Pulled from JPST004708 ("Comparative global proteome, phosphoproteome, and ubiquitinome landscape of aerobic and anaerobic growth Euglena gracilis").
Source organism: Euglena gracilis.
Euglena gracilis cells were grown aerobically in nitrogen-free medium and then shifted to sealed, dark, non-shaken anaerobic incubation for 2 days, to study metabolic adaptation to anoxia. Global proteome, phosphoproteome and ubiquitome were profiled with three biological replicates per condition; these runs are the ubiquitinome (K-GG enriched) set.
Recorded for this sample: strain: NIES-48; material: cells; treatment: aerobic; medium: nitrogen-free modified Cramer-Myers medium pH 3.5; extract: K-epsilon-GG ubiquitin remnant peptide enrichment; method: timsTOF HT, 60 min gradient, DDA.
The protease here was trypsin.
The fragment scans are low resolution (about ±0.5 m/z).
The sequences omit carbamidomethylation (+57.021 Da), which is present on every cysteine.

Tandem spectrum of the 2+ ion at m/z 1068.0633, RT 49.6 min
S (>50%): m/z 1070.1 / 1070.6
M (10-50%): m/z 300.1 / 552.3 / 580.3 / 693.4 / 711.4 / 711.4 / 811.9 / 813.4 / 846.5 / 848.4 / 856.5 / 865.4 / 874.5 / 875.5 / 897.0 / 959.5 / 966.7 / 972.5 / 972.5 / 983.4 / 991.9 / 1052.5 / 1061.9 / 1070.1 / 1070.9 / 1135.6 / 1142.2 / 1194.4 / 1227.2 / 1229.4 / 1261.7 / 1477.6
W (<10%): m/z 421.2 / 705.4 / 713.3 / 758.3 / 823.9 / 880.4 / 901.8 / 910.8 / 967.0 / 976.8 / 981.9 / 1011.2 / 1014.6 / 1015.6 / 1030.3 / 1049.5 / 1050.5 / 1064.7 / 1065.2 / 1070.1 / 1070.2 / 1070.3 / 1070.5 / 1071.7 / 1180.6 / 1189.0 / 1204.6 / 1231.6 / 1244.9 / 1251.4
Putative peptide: AGIGLSVIYGTMPTETINAAR [good, 90%]
Modified residues: none
Molecular formula: C93H155N25O30S
Precursor error: +1.3 ppm
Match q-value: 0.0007
Residues whose order the peaks leave open: A1-I8, T14-R21
Labelled peaks: 300.1 y3-17, 552.3 y10^2, 580.3 b7-18, 693.4 b8-18, 711.4 b8, 846.5 a9, 856.5 b9-18, 874.5 b9, 875.5 y8, 972.5 y9, 1014.6 b11-18, 1135.6 a12, 1204.6 y11, 1261.7 y12